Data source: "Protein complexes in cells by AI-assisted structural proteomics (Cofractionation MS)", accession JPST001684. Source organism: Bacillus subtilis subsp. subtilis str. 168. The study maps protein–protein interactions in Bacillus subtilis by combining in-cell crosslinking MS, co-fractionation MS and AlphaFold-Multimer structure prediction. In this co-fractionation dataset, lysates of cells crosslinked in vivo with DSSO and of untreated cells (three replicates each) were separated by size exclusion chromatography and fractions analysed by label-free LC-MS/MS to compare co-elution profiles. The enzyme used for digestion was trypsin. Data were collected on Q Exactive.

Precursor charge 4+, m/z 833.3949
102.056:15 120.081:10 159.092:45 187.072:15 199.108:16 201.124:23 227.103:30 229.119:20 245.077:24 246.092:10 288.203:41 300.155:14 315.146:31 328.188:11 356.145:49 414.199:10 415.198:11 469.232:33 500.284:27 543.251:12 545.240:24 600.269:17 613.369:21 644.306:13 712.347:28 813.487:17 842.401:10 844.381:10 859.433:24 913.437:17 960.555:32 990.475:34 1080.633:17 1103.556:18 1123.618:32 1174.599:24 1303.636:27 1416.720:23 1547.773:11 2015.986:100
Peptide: DAINMVEAGADEVPEEIMLEAIMFGHEEIK (prob. 90%)
Modified residues: none | Chemical formula: C144H228N34O50S3 | Mass error: -0.0 ppm | Share of listed intensity explained: 51% | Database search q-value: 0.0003 | Protein match: Polyribonucleotide nucleotidyltransferase (pnp, P50849) | Protein positions: 184-213 | Protein's organism: Bacillus subtilis | Residues the ladder does not order: D1-A2, E7-A8, G9-V13, P14-I17, F24-K30
Peak identities:
| m/z | ion |
|---|---|
| 859.433 | y7+ |
| 990.475 | y8+ |
| 1103.556 | y9+ |
| 1174.599 | y10+ |
| 1303.636 | y11+ |
| 1416.720 | y12+ |
| 1547.773 | y13+ |
| 2015.986 | y17+ |
| 187.072 | b2+ |
| 300.155 | b3+ |
| 414.199 | b4+ |
| 545.240 | b5+ |
| 644.306 | b6+ |
| 844.381 | b8+ |
| 842.401 | y7-NH3+ |
| 356.145 | internal-PEE |
| 469.232 | internal-PEEI |
| 600.269 | internal-PEEIM |
| 102.056 | immonium E |
| 120.081 | immonium F |